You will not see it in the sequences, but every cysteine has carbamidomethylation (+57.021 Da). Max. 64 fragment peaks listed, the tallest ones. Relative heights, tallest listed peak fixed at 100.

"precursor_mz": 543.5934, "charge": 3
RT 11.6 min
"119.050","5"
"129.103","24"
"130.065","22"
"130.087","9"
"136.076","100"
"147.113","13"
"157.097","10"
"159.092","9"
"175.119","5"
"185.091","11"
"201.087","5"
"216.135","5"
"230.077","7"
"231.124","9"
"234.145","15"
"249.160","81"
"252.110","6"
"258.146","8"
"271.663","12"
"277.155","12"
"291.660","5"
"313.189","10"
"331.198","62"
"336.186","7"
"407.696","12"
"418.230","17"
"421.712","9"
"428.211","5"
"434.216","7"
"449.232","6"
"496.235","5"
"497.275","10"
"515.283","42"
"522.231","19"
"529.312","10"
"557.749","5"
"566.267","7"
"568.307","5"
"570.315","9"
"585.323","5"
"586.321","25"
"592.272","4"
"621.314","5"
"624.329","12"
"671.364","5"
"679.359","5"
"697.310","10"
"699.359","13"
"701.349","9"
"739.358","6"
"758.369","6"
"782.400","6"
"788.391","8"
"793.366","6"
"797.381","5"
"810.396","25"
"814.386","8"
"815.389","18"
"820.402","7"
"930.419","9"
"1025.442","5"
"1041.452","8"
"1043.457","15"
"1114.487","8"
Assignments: y1+ (147.113), y2+ (234.145), y3+ (331.198), y4+ (418.230), y5+ (515.283), y5++ (258.146), y6+ (586.321), y7+ (701.349), y8+ (758.369), y9+ (815.389), y10+ (930.419), b4+ (570.315), b5+ (699.359), b6+ (814.386), b6++ (407.696), b9+ (1043.457), b9++ (522.231), b10+ (1114.487), b10++ (557.749), y1-H2O+ (129.103), y1-NH3+ (130.087), y2-H2O+ (216.135), y3-H2O+ (313.189), y3-H2O++ (157.097), y5-H2O+ (497.275), y6-H2O+ (568.307), y9-H2O+ (797.381), y11-H2O+ (1041.452), b9-H2O+ (1025.442), a5+ (671.364), int. PS (185.091), int. AE (201.087), int. DGG (230.077), imm W (159.092)
Putative peptide: [Formyl]-RKWAEDGGDAPSPSK
Conf.: low, 45%
Also possible: RK[Formyl]WAEDGGDAPSPSK, very low, 30%
Too few site-determining ions to place the modification firmly.
Neutral mass: 1627.758 Da

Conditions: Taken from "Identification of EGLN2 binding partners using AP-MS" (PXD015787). In terms of species, the sample is from Homo sapiens. Experimental condition: material: cell lysate GST pull-down; extract: GST affinity purification, tryptic peptides. The digesting enzyme was trypsin. Precursors were fragmented using HCD; instrument: Q Exactive.